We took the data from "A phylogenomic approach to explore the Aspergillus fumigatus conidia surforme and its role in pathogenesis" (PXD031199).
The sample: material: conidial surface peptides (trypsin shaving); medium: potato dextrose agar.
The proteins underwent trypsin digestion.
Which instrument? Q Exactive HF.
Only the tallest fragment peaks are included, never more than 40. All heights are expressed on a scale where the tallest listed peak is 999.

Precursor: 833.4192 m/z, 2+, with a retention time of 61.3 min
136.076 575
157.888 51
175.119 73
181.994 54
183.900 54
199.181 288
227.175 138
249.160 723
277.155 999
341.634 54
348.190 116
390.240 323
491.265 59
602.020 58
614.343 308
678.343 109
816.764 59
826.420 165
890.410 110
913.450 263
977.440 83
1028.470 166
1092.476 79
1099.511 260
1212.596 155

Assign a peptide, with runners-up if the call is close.
- YLLIADSPDGM[+15.9949]IWR (0.98)

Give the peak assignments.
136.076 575 immonium Y
157.888 51 ?
175.119 73 y1
181.994 54 ?
183.900 54 ?
199.181 288 internal LL-CO
227.175 138 internal LL
249.160 723 a2
277.155 999 b2
341.634 54 ?
348.190 116 ?
390.240 323 b3
491.265 59 ?
602.020 58 ?
614.343 308 y5-CH4SO
678.343 109 y5
816.764 59 ?
826.420 165 y7-CH4SO
890.410 110 y7
913.450 263 y8-CH4SO
977.440 83 y8
1028.470 166 ?
1092.476 79 y9
1099.511 260 y10-CH4SO
1212.596 155 y11-CH4SO

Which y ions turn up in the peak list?
y1, y5, y7, y8 and y9.

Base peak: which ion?
The signal at m/z 277.155 is annotated b2: the first 2 residues (YL), charge 1+.

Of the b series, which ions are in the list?
b2 and b3.

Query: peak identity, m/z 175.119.
m/z 175.119 is y1: the last residue (R), charge 1+.